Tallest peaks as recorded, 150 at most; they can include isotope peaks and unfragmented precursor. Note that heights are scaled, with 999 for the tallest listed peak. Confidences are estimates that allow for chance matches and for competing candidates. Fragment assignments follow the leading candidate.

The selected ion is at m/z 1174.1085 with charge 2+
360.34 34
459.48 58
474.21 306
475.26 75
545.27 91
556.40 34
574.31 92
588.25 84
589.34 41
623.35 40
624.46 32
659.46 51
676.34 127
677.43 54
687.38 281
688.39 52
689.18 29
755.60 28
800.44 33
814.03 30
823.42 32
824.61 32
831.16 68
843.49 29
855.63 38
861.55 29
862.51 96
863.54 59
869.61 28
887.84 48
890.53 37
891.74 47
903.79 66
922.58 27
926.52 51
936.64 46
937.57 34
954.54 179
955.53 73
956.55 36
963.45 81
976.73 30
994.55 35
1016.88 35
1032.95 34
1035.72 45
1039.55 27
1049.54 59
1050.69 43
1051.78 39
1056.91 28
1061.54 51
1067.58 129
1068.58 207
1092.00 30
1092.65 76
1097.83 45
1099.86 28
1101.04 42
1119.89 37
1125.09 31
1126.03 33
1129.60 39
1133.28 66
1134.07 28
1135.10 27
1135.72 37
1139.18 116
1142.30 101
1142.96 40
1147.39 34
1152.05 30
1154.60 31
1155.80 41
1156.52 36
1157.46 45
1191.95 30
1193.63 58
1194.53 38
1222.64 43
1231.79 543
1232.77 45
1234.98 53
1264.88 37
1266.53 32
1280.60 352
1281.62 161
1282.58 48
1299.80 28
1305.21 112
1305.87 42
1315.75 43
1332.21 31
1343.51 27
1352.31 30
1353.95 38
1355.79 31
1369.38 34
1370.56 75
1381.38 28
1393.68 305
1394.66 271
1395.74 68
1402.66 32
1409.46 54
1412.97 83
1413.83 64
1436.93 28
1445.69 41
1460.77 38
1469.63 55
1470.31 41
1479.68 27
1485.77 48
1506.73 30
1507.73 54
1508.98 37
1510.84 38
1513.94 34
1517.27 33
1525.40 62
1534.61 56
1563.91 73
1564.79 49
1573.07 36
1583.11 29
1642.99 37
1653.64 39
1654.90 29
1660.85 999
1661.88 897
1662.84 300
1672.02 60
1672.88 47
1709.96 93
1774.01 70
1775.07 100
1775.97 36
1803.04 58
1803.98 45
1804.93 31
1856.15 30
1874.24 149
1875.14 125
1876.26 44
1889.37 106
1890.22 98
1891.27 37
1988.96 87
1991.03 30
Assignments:
mz,ion
1660.85,y16
1661.88,y16 M+1
1280.60,y12
474.21,y4
1393.68,y13
687.38,b6
1394.66,y13 M+1
954.54,b9
1281.62,y12 M+1
1067.58,b10
676.34,y6
862.51,y8
574.31,b5
545.27,y5
588.25,y11-H2O(2+)
963.45,y9
1092.65,y10
475.26,y4 M+1
955.53,b9 M+1
1774.01,y17
1672.02,b16
1049.54,b10-H2O
863.54,y8 M+1
1193.63,y11
1803.04,b17
677.43,y6 M+1
688.39,b6 M+1
926.52,a9
1485.77,b14
1672.88,b16 M+1
1803.98,b17 M+1
1050.69,b10-H2O M+1
1194.53,y11 M+1
823.42,b8-H2O
1154.60,b11
1506.73,y14
1039.55,a10
Match: M[Oxidation]VLVDLPGIISTETSVMAPETK
How sure: high
Could also be: -
Modified residues: oxidation on M1
Calculated mass: 2346.2062 Da
Intensity explained: 48%
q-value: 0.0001
Stretches of unproven order: M1-D5, P7-G8, S15-V16, P19-K22

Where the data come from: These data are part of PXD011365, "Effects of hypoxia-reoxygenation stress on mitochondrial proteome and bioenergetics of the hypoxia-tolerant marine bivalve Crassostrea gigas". The sample is from Magallana gigas. Experimental condition: material: gill mitochondria; extract: phosphoprotein-enriched mitochondrial proteins. The digesting enzyme was trypsin. The spectra were recorded with CID fragmentation. Low-resolution MS/MS; allow 0.5 m/z on fragment masses.